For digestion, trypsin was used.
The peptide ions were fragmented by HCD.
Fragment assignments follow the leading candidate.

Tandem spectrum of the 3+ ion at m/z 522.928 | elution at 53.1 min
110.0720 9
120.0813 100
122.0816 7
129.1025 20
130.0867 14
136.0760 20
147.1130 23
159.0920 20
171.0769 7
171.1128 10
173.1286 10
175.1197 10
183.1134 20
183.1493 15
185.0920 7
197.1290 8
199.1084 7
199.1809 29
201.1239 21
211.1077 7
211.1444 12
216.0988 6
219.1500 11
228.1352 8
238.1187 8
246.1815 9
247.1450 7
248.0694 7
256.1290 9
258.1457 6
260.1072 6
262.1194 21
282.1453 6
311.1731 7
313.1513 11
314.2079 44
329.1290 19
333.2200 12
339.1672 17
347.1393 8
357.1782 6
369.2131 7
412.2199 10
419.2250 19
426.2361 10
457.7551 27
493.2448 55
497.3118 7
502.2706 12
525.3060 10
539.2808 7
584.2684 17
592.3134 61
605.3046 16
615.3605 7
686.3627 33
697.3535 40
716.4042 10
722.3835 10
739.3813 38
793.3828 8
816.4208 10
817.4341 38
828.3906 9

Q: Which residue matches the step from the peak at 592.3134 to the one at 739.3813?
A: Difference 147.0679, in line with phenylalanine (F) (residue mass 147.0684).

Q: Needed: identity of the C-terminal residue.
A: The residue is lysine (K).

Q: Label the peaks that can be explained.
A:
* 120.08 = F immonium
* 129.10 = y1-H2O
* 130.09 = y1-NH3
* 147.11 = y1
* 183.15 = a2
* 211.14 = b2
* 216.10 = int. SAG
* 228.14 = int. AGV
* 238.12 = y4-H2O(2+)
* 246.18 = y2
* 256.13 = int. PSA
* 313.15 = int. PSAG
* 329.13 = int. VC(cam)S-H2O
* 347.14 = int. VC(cam)S
* 369.21 = b4
* 412.22 = int. PSAGV
* 426.24 = b5
* 493.24 = y4
* 497.31 = a6
* 525.31 = b6
* 592.31 = y5
* 697.35 = b8
* 739.38 = y6
* 828.39 = b9

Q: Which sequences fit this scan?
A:
- LPSAGVGDMFVC(cam)SVK (prob. 0.99)

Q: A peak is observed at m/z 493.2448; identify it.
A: The ion y4 accounts for m/z 493.2448: the last 4 residues (CSVK), charge 1+.